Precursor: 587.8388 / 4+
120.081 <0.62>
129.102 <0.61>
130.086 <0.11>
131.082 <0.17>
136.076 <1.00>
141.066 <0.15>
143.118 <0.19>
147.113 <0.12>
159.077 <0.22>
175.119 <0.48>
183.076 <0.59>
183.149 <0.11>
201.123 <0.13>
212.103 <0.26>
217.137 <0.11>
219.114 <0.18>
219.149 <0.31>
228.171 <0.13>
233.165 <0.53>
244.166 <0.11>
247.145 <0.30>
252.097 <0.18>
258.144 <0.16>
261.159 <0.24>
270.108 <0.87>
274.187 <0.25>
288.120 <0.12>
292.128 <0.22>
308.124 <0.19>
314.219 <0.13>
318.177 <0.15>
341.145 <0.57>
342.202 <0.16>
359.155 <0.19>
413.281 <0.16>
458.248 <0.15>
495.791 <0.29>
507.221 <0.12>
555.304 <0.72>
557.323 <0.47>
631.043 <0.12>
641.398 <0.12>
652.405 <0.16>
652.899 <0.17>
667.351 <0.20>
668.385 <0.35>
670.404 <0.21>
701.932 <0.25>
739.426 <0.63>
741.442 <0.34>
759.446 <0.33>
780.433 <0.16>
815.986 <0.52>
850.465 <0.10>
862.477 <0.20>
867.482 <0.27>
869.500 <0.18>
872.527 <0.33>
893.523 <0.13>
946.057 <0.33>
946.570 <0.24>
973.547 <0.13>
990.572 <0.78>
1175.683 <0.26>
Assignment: (+42.01)-SASAVFILDVKGKPLISRNYK, very high
Modifications: acetylation on the N-terminus; Calculated monoisotopic mass: 2347.3264 Da; Matched intensity: 62%; Bond coverage: 14 of 20; Organism: Homo sapiens; Order not shown by the fragments: S1-S3, G12-K13, S17-Y20
Peak identities:
147.113	y1
667.351	y5
780.433	y6
893.523	y7
990.572	y8
495.791	y8++
1175.683	y10
652.405	y11++
701.932	y12++
759.446	y13++
815.986	y14++
872.527	y15++
946.057	y16++
631.043	y16+++
288.120	b3
359.155	b4
129.102	y1-H2O
130.086	y1-NH3
973.547	y8-NH3
183.076	b2-H2O
270.108	b3-H2O
341.145	b4-H2O
131.082	int. AS-CO
141.066	int. AS-H2O
159.077	int. AS
201.123	int. IS
219.149	int. VF-CO
228.171	int. VK
233.165	int. FI-CO
247.145	int. VF
258.144	int. SAV
261.159	int. FI
314.219	int. KGK
342.202	int. ILD
120.081	immonium F
136.076	immonium Y

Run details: This one is from Homo sapiens. Digestion: trypsin. The peptide ions were fragmented by HCD.